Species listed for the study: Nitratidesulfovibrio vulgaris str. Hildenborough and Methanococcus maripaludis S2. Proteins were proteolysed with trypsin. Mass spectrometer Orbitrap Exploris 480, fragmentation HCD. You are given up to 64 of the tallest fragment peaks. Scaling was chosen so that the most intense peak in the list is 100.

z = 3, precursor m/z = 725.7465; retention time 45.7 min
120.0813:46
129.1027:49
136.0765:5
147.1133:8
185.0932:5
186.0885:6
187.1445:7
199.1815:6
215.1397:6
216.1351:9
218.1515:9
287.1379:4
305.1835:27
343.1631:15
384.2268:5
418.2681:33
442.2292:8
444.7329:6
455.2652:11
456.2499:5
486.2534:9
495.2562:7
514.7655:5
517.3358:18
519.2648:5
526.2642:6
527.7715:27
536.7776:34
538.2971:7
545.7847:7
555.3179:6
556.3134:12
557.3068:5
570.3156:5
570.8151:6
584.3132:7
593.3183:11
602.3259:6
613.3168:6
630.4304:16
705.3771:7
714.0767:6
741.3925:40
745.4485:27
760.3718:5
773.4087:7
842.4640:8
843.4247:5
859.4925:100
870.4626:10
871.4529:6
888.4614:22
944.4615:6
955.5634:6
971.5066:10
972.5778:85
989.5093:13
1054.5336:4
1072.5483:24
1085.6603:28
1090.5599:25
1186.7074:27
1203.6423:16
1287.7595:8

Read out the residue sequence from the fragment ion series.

The neutral mass is 2174.218 Da for the 3+ precursor at m/z 725.7465.

y series, read from the C-terminus, starting from water plus a proton (19.018):
y1 147.1133: +128.0955 = K
y2 218.1515: +71.0382 = A
y3 305.1835: +87.0320 = S
y4 418.2681: +113.0846 = L/I
y5 517.3358: +99.0677 = V
y7 745.4485: +228.1127 = a gap, perhaps D + L/I, or E + V, or M + P
y8 859.4925: +114.0440 = N
y9 972.5778: +113.0853 = L/I
y10 1085.6603: +113.0825 = L/I
y11 1186.7074: +101.0471 = T
y12 1287.7595: +101.0521 = T
MH+ - last y ion: 887.47 = a gap, not read here

b series from the N-terminal end, starting value H+ (1.007):
b2 216.1351: +215.1278 = a gap, perhaps K + S
b4 384.2268: +168.0917 = a gap, perhaps A + P
b5 455.2652: +71.0384 = A
b6 556.3134: +101.0482 = T
b8 741.3925: +185.0791 = a gap, perhaps A + N, or G + Q
b9 888.4614: +147.0689 = F
b10 989.5093: +101.0479 = T
b11 1090.5599: +101.0506 = T
b12 1203.6423: +113.0824 = L/I

Putting the steps together: <215.1278><168.0917>AT<185.0791>FTTLLN<228.1127>VLSAK. This is not a full sequence. Mass does not tell L from I, so L stands for either.

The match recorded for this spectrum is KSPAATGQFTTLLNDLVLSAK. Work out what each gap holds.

KS accounts for the 215.1278 gap (calc. 215.127).
PA accounts for the 168.0917 gap (calc. 168.090).
GQ accounts for the 185.0791 gap (calc. 185.080).
DL accounts for the 228.1127 gap (calc. 228.111).
Peptide mass: 2174.195 Da (calculated).

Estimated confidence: 99%
Explained peaks: y8 = 859.4925, y9 = 972.5778, y1-H2O = 129.1027, F immonium = 120.0813, b8 = 741.3925, b11-H2O(2+) = 536.7776, y4 = 418.2681, y10 = 1085.6603, y11 = 1186.7074, y3 = 305.1835, y7 = 745.4485, b11 = 1090.5599, b11-H2O = 1072.5483, b9 = 888.4614, y5 = 517.3358, b12 = 1203.6423, LND internal = 343.1631, b10 = 989.5093, b6 = 556.3134, b12-H2O(2+) = 593.3183, b5 = 455.2652, b10-H2O = 971.5066, b2 = 216.1351, y2 = 218.1515, b10-H2O(2+) = 486.2534, y12 = 1287.7595, y1 = 147.1133, y8-NH3 = 842.4640, NDLV internal = 442.2292, TL-CO internal = 187.1445, b10(2+) = 495.2562, b15(2+) = 773.4087, b6-H2O = 538.2971, b11(2+) = 545.7847, b9(2+) = 444.7329, PAATGQ internal = 526.2642, TL internal = 215.1397, b12(2+) = 602.3259, GQ internal = 186.0885, LLND internal = 456.2499, SP internal = 185.0932, b4 = 384.2268, TGQ internal = 287.1379